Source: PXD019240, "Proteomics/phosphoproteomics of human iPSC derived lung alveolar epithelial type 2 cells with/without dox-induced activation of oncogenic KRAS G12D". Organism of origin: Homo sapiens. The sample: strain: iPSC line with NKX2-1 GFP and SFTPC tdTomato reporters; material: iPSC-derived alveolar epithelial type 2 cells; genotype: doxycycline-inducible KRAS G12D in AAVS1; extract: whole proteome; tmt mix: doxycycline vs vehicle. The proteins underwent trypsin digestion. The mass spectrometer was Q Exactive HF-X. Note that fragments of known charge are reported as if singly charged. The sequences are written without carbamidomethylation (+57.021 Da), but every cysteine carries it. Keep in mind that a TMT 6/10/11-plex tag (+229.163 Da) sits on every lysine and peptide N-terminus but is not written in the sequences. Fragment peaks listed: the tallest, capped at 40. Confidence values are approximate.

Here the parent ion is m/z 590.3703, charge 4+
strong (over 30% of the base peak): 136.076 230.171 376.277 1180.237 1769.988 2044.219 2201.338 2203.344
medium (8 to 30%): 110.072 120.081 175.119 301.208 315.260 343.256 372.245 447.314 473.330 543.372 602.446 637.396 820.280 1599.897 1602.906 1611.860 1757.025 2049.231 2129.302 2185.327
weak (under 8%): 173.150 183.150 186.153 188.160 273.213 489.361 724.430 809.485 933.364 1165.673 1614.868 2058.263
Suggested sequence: AAFKTSYGKDLIK
Confidence: fairly high
Precursor mass error: +1.1 ppm
Matched intensity: 34%
Cleavages seen: 5 of 12
Measured neutral mass: 2357.452 Da
Stretches of unproven order: F3-D10
Fragment annotation:
y(1) +K: 376.277
y(2) +I: 489.361
y(3) +L: 602.446
y(12): 2058.263
b(1) +A: 301.208
b(2) +A: 372.245
b(10): 1757.025
a(1): 273.213
imm(F): 120.081
imm(Y): 136.076
intact tag: 230.171